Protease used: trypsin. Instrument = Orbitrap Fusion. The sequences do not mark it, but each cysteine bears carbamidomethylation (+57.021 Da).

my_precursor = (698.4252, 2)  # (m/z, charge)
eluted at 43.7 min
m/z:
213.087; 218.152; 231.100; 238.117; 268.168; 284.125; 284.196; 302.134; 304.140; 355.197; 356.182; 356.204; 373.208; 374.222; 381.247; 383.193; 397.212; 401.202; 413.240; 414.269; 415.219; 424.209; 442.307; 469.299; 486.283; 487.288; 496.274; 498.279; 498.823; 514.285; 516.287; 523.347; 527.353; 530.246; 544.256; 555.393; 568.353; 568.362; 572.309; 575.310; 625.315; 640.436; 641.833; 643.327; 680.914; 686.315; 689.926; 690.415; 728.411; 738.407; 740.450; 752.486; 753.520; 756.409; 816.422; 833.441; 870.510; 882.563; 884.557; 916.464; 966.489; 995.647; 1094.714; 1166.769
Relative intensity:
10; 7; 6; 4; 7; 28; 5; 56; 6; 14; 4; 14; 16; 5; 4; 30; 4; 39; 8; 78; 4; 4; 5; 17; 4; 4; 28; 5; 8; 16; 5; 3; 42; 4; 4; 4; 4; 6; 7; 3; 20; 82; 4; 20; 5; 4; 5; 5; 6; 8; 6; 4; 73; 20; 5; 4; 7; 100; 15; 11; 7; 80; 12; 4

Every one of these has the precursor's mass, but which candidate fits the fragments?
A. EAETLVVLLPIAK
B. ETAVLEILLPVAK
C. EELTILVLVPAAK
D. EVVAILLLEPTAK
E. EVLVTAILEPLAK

Answer: B (ETAVLEILLPVAK). Counting the matched b and y ions gives 4 for A, 13 for B, 1 for C, 2 for D and 1 for E.

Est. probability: 0.99
Explained peaks: 882.563 is y8+, 640.436 is y6+, 995.647 is y9+, 414.269 is y4+, 753.520 is y7+, 302.134 is b3+, 527.353 is y5+, 401.202 is b4+, 383.193 is b4-H2O+, 284.125 is b3-H2O+, 496.274 is b5-H2O+, 756.409 is b7+, 643.327 is b6+, 625.315 is b6-H2O+, 469.299 is int. LEIL, 514.285 is b5+, 373.208 is a4+, 1094.714 is y10+, 213.087 is b2-H2O+, 413.240 is int. AVLE, 738.407 is b7-H2O+, 218.152 is y2+, 728.411 is a7+, 284.196 is int. AVL, 381.247 is int. LPVA